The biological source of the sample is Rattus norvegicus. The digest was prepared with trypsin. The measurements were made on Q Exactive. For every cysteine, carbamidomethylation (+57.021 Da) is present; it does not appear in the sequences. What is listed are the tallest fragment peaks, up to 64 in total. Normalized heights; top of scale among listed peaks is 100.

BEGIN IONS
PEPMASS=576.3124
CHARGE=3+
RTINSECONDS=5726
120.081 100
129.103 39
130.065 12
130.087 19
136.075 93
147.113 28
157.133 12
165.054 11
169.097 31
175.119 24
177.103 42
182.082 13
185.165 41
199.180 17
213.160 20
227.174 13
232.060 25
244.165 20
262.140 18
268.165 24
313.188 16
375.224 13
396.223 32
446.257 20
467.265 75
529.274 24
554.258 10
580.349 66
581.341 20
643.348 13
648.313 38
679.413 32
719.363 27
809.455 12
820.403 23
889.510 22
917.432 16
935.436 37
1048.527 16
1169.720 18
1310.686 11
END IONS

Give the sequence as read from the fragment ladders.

Taking the precursor at m/z 576.3124 with its charge of 3+, we get a neutral mass of 1725.915 Da.

y series, C-terminal end first, starting from the mass of water plus a proton (19.018):
y1 147.113: +128.095 = K
y2 262.140: +115.027 = D
y3 375.224: +113.084 = L/I
y4 446.257: +71.033 = A
y6 648.313: +202.056 = a gap consistent with D + S
y7 719.363: +71.050 = A
y8 820.403: +101.040 = T
y9 935.436: +115.033 = D
y10 1048.527: +113.091 = L/I
MH+ minus the last y ion: 678.40 = a gap that this step does not resolve

Reading from the N-terminal end, the b series starts at a proton (1.007):
b2 169.097: +168.090 = a gap consistent with A + P
b3 268.165: +99.068 = V
b4 396.223: +128.058 = Q
b5 467.265: +71.042 = A
b6 580.349: +113.084 = L/I
b7 679.413: +99.064 = V

That gives (168.090 Da)VQALVLDTA(202.056 Da)ALDK; these steps do not settle the rest. L stands for leucine or isoleucine, which have the same mass.

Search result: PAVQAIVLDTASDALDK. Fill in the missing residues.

PA accounts for the 168.090 gap (calc. 168.090).
SD accounts for the 202.056 gap (calc. 202.059).
The peptide's calculated mass is 1725.915 Da.

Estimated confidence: 0.99
Ions assigned: 467.265 (b5+), 580.349 (b6+), 185.165 (int. IV-CO), 129.103 (y1-H2O+), 648.313 (y6+), 935.436 (y9+), 679.413 (b7+), 396.223 (b4+), 169.097 (b2+), 147.113 (y1+), 719.363 (y7+), 268.165 (b3+), 820.403 (y8+), 889.510 (b9-H2O+), 213.160 (int. IV), 446.257 (y4+), 130.087 (y1-NH3+), 262.140 (y2+), 1048.527 (y10+), 917.432 (y9-H2O+), 313.188 (int. QAI), 375.224 (y3+)